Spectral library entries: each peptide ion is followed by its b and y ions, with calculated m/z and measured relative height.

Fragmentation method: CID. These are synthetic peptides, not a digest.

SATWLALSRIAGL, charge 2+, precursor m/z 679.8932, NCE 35
260.160	9	y3
373.245	8	y4
493.775	17	b9++
529.346	13	y5
550.335	32	y10++
559.287	3	b5
585.835	100	b11++
600.859	4	y11++
614.346	30	b12++
616.378	10	y6
630.325	3	b6
636.377	3	y12++
729.462	6	y7
743.409	4	b7
800.499	6	y8
830.441	7	b8
913.583	2	y9
986.542	25	b9
1099.626	35	b10
1170.663	11	b11
1227.684	3	b12

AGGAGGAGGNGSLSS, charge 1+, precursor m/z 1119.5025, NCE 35
442.204	5	b7
450.219	5	y5
499.226	3	b8
556.247	8	b9
564.262	8	y6
621.284	22	y7
670.290	30	b10
678.305	57	y8
727.312	14	b11
749.342	24	y9
806.364	38	y10
814.344	24	b12
863.385	97	y11
927.428	92	b13
934.422	24	y12
991.444	100	y13
1014.460	97	b14
1048.465	16	y14

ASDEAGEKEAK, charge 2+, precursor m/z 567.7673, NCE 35
218.150	46	y2
274.103	9	b3
331.179	9	y6++
347.193	9	y3
366.698	9	y7++
403.146	9	b4
431.219	11	y8++
474.183	11	b5
475.287	23	y4
488.733	40	y9++
531.205	14	b6
532.249	89	y10++
660.247	31	b7
661.352	89	y6
732.389	80	y7
788.342	49	b8
861.431	14	y8
917.385	100	b9
988.422	31	b10

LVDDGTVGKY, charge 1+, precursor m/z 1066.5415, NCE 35
310.176	4	y2
328.187	3	b3
367.198	13	y3
443.214	14	b4
466.266	22	y4
500.235	4	b5
567.314	18	y5
601.283	30	b6
624.335	100	y6
700.351	24	b7
739.362	86	y7
757.373	13	b8
854.389	42	y8
885.468	42	b9
953.457	4	y9

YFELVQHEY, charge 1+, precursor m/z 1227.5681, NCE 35
440.182	3	b3
448.183	14	y3
553.266	6	b4
576.241	10	y4
652.334	7	b5
675.310	7	y5
780.393	6	b6
788.394	10	y6
917.452	53	b7
1046.494	100	b8
1064.505	5	y8

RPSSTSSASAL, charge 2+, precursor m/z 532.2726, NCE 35
203.139	6	y2
254.161	4	b2
290.171	5	y3
361.208	2	y4
428.225	1	b4
431.207	18	b9++
466.725	100	b10++
616.305	2	b6
636.320	2	y7
703.337	4	b7
774.374	21	b8
810.384	2	y9
861.406	20	b9
932.443	23	b10